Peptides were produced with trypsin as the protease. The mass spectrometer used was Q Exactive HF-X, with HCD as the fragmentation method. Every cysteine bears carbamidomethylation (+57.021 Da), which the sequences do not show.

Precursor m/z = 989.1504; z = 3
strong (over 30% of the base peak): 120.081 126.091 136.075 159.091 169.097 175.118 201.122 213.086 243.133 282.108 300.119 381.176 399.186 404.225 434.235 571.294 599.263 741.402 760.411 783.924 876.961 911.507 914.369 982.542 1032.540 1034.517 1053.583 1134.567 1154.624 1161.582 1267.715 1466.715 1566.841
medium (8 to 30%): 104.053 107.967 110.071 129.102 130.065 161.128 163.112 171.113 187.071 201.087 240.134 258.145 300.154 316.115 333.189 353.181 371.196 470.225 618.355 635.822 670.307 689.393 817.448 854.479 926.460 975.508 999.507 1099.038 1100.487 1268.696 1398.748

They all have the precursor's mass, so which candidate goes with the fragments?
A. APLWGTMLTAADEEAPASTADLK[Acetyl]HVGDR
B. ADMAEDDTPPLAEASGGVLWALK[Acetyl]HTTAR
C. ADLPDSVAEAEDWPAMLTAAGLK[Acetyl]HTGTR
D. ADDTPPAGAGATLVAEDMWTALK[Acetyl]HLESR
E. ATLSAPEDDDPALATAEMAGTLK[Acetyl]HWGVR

Option: C; peptide: ADLPDSVAEAEDWPAMLTAAGLK[Acetyl]HTGTR. Count the b and y ions that match: 2 for A, 2 for B, 21 for C, 2 for D and 1 for E.

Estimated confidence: 0.99
Ions assigned:
1154.624  y11
911.507  y8
1566.841  y15
783.924  y15(2+)
982.542  y9
300.119  internal-PDS
175.118  y1
571.294  y5
213.086  internal-PD
159.091  imm(W)
1053.583  y10
876.961  y16(2+)
741.402  y6
1134.567  y21(2+)
282.108  internal-PDS-18
599.263  b6
1267.715  y12
126.091  imm(K(ac)-17)
399.186  internal-PDSV
1034.517  y19(2+)
169.097  internal-PA
434.235  y4
104.053  imm(M)
201.087  internal-AE
1398.748  y13
333.189  y3
470.225  internal-PDSVA
110.071  imm(H)
187.071  b2
171.113  internal-VA
300.154  b3
258.145  internal-SVA
240.134  internal-SVA-18
316.115  internal-AED
854.479  y7
1099.038  y20(2+)